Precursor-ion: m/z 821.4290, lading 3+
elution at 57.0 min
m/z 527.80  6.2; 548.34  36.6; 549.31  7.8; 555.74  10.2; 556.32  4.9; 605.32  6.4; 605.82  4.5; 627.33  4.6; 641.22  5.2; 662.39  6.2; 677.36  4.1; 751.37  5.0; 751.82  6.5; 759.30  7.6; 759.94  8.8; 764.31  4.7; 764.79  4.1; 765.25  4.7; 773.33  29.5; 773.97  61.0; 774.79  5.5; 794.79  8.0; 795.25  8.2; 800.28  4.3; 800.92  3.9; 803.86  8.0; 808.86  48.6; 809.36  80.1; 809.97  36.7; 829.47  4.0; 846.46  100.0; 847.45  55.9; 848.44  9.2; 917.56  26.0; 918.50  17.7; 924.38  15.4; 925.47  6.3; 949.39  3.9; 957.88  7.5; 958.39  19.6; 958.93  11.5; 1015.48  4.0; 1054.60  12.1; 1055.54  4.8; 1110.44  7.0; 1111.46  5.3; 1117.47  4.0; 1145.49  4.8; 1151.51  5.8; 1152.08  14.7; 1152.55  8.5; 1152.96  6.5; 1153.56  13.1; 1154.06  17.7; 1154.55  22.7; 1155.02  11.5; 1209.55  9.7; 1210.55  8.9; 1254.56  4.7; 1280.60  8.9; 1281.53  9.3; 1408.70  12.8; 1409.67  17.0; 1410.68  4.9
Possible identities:
* (+304.21)-ETASC(+57.02)AWVAQHAPSNPK(+304.21) (prob. 0.99)
Matched intensity: 55%
Protein match: Aminoglycoside phosphotransferase domain-containing protein (KY5_6316c, A0A291QIM6)
Protein positions: 247-263
Observed mass: 2461.265 Da
Matched peaks:
846.46  y(5)
809.36  b(12)++
847.45  y(5) M+1
548.34  y(2)
773.33  b(11)++
917.56  y(6)
958.39  b(15)++
918.50  y(6) M+1
924.38  b(6)
1408.70  b(10)
1054.60  y(7)
555.74  b(7)++
1209.55  b(8)
1280.60  b(9)
1210.55  b(8) M+1
549.31  y(2) M+1
1110.44  b(7)
605.32  b(8)++
925.47  b(6) M+1
662.39  y(3)
527.80  y(7)++
1111.46  b(7) M+1
1055.54  y(7) M+1
764.31  b(11)-H2O++
627.33  y(9)++
829.47  y(5)-NH3

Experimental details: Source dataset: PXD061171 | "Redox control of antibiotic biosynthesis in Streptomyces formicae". This one is from Streptomyces formicae. The sample: material: whole-cell biomass; medium: SFM agar; time: 5 days growth. The protease here was trypsin. Acquisition details: instrument Orbitrap Eclipse, fragmentation CID. Fragment tolerance: 0.5 m/z.